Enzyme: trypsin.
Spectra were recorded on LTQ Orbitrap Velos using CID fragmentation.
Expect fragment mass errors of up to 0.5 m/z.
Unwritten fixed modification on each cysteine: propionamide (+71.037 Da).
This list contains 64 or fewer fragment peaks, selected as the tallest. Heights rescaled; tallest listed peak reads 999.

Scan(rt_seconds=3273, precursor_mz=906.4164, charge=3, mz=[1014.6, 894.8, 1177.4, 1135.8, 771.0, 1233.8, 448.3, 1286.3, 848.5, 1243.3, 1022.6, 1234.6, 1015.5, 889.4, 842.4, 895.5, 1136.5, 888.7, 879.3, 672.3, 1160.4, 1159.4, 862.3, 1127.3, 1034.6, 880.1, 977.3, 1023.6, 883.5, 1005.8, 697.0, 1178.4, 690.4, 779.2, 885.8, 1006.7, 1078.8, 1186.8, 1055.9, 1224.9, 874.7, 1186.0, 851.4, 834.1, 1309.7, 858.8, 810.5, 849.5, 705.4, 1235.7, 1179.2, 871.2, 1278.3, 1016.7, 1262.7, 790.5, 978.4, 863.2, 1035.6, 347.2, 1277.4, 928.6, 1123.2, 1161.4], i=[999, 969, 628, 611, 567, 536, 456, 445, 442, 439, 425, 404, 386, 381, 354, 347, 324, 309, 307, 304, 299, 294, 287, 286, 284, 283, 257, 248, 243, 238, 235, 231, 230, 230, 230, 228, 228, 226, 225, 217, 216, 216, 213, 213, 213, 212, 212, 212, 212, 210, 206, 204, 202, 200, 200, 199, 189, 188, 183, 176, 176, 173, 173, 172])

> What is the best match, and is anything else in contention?
M[Oxidation]TIQTVTADSIMM[Oxidation]NNEDNDITLSK - 90%; M[Oxidation]TIQTVTADSIM[Oxidation]MNNEDNDITLSK - 10%
Localization is not certain.

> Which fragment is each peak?
1014.6 [y18(2+)], 1177.4 [b11], 1135.8 [b20(2+)], 771.0 [y13(2+)], 1233.8 [b22-18(2+)], 448.3 [y4], 1286.3 [b23(2+)], 842.4 [b15(2+)], 672.3 [b6-18], 1160.4 [b11-17], 862.3 [b8], 1034.6 [y9], 977.3 [b9], 690.4 [b6], 1078.8 [b19(2+)], 1186.0 [b21(2+)], 705.4 [y12(2+)], 871.2 [y15(2+)], 1262.7 [y11], 790.5 [y7], 978.4 [b9 M+1], 863.2 [b8 M+1], 1035.6 [y9 M+1], 347.2 [y3], 928.6 [y16(2+)], 1161.4 [b11-17 M+1]

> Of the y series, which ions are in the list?
y3, y4, y7, y9, y11, y12, y13, y15, y16 and y18.

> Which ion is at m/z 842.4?
You are looking at b15(2+) at m/z 842.4, which corresponds to the first 15 residues (MTIQTVTADSIMMNN), charge 2+.

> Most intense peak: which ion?
That peak, m/z 1014.6, is y18(2+): the last 18 residues (TADSIMMNNEDNDITLSK), charge 2+.

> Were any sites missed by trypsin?
Missed sites: 0.